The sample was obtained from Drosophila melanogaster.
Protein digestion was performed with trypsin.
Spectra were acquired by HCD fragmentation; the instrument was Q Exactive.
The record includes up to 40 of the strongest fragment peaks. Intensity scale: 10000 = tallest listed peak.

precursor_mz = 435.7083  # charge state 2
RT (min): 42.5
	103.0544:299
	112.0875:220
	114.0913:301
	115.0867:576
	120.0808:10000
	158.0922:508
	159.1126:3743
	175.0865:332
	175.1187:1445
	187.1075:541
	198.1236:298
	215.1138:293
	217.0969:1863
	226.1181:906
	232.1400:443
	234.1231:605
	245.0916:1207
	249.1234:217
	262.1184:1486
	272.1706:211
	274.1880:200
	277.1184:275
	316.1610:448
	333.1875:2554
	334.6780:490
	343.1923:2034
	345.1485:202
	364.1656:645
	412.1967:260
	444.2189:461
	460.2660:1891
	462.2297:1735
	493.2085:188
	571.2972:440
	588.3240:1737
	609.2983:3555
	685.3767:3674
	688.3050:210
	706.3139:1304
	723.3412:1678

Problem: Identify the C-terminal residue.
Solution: Arginine, i.e. R.

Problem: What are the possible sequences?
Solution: FNFETGR, 0.99

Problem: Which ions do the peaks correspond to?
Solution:
- imm. F, 120.08
- y5, 609.30
- y3, 333.19
- y4, 462.23
- y6, 723.34
- b2, 262.12
- y1, 175.12
- y6-NH3, 706.31
- b2-NH3, 245.09
- a2, 234.12
- y1-NH3, 158.09
- y4-H2O, 444.22
- y3-NH3, 316.16
- y2, 232.14
- y2-NH3, 215.11
- int FE, 277.12
- imm. R-NH3, 112.09
- int FE-CO, 249.12

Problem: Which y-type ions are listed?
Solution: y1, y2, y3, y4, y5 and y6.

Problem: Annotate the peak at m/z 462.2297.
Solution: m/z 462.2297, ion y4, the last 4 residues (ETGR), charge 1+.

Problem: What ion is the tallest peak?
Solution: The ion imm. F accounts for m/z 120.0808: the immonium ion of phenylalanine.